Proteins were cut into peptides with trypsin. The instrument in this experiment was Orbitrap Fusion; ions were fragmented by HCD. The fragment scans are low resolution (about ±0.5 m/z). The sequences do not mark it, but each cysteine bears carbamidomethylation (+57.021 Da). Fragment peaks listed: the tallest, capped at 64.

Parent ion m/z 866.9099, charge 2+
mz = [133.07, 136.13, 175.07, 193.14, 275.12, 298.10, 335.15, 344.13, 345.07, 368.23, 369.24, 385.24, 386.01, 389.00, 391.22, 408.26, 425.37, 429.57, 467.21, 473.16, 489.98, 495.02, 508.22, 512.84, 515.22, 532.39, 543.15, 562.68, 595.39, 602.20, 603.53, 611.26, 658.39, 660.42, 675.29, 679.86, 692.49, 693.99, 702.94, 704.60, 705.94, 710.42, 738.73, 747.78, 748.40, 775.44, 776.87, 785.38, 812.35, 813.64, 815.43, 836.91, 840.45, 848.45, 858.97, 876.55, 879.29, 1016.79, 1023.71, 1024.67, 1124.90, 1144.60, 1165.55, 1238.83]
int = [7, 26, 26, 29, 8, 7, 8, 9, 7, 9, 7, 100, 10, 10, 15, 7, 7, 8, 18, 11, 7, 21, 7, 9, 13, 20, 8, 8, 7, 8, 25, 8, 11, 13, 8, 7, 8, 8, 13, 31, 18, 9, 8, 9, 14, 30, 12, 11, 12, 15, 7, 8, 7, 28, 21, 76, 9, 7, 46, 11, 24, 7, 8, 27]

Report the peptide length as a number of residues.
A total of 16 residues.

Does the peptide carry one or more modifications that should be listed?
No, none to report.

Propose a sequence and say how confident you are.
{"GYGGCNTFTATAFPLR": 0.99}

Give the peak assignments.
  175.07 y(1)
  385.24 y(3)
  532.39 y(4)
  603.53 y(5)
  704.60 y(6)
  775.44 y(7)
  876.55 y(8)
  1023.71 y(9)
  1124.90 y(10)
  1238.83 y(11)
  335.15 b(4)
  495.02 b(5)
  710.42 b(7)
  368.23 y(3)-NH3
  692.49 b(7)-H2O
  840.45 b(8)-NH3
  193.14 a(2)
  467.21 a(5)
  136.13 Imm-Y
  1024.67 y(9) isotope

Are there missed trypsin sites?
No.

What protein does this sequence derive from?
META domain-containing protein (KEC54_04890, A0AAX3WK04), residues 93 to 108 (other genes whose proteins hold it: 1).

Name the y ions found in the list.
y1, y3, y4, y5, y6, y7, y8, y9, y10 and y11.

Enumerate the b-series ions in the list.
b4, b5 and b7.